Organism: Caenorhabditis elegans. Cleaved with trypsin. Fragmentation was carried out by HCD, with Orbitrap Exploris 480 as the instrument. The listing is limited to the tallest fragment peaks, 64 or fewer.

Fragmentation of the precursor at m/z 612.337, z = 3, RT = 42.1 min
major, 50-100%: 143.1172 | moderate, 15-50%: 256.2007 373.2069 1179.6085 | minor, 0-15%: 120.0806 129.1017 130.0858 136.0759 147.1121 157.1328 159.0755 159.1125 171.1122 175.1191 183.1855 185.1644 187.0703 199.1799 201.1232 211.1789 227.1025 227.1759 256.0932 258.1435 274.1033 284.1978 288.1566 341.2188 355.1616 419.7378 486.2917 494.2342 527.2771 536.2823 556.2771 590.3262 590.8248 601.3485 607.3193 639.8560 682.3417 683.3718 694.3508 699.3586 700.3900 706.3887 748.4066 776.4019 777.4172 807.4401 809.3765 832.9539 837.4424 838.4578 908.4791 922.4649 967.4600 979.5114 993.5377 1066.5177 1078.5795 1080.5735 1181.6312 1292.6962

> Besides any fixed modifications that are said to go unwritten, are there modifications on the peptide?
The answer is yes: carbamidomethylation on the N-terminus.

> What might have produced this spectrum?
[Carbamidomethyl]-IIGESVTVAAHDVIPEK (strong)

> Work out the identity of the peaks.
129.1017: y1-H2O, 130.0858: y1-NH3, 143.1172: a1, 147.1121: y1, 159.0755: internal GE-CO, 171.1122: b1, 187.0703: internal GE, 201.1232: internal VT, 227.1025: internal PE, 256.0932: internal GES-H2O, 256.2007: a2, 258.1435: y2-H2O, 274.1033: internal GES, 284.1978: b2, 288.1566: internal SVT, 341.2188: b3, 373.2069: y3, 486.2917: y4, 590.3262: y11 2+, 590.8248: y11 2+ isotope, 639.8560: y12 2+, 683.3718: y13 2+, 700.3900: y6, 776.4019: y15 2+, 832.9539: y16 2+, 837.4424: y7, 838.4578: b8-H2O, 908.4791: y8, 979.5114: y9, 1078.5795: y10

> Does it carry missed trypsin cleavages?
Zero.

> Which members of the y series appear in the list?
y1, y3, y4, y6, y7, y8, y9, y10, y11, y12, y13, y15 and y16.

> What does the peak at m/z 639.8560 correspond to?
The peak at m/z 639.8560 is y12 2+: the last 12 residues (VTVAAHDVIPEK), charge 2+.